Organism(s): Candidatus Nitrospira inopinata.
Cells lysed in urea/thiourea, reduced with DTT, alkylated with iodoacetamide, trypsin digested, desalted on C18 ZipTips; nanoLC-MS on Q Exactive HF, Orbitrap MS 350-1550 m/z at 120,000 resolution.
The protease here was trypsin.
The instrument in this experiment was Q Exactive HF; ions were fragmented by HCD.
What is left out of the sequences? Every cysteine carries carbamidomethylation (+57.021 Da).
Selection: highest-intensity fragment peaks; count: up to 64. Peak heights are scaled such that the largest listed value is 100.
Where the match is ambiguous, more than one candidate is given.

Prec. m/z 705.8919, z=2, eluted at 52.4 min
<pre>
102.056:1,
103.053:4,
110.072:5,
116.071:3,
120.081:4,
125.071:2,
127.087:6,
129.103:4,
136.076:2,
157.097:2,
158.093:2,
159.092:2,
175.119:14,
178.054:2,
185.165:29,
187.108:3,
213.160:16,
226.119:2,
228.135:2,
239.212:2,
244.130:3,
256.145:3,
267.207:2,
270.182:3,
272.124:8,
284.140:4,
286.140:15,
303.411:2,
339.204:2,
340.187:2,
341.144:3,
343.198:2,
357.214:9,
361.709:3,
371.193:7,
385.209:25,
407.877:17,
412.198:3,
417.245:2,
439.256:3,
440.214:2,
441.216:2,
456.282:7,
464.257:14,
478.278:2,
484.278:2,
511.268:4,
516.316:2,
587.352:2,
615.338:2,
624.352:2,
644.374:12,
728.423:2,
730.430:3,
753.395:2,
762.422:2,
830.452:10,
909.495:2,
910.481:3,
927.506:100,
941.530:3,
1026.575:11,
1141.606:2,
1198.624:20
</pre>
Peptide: VLGDVPWGAVIER 0.99
Mods: none | Monoisotopic mass: 1409.7667 Da | Intensity explained: 76% | From protein: PilZ domain-containing protein (NITINOP_1085, A0A0S4KNN5) | Position in protein: 34-46 | Organism: Candidatus Nitrospira
Fragment matches: 927.51 -> y8+ | 185.17 -> a2+ | 385.21 -> b4+ | 1198.62 -> y11+ | 213.16 -> b2+ | 286.14 -> int(LGD) | 464.26 -> y8++ | 175.12 -> y1+ | 644.37 -> y6+ | 1026.58 -> y9+ | 830.45 -> y7+ | 357.21 -> a4+ | 272.12 -> int(GDV) | 456.28 -> a5+ | 284.14 -> int(PW) | 511.27 -> int(PWGAV) | 270.18 -> b3+ | 256.15 -> int(PW-CO) | 412.20 -> int(PWGA) | 910.48 -> y8-NH3+ | 1141.61 -> y10+ | 484.28 -> b5+ | 417.25 -> y3+ | 158.09 -> y1-NH3+ | 587.35 -> y5+ | 159.09 -> imm(W) | 228.14 -> int(GAV) | 909.50 -> y8-H2O+ | 516.32 -> y4+ | 624.35 -> int(PWGAVI) | 102.06 -> imm(E)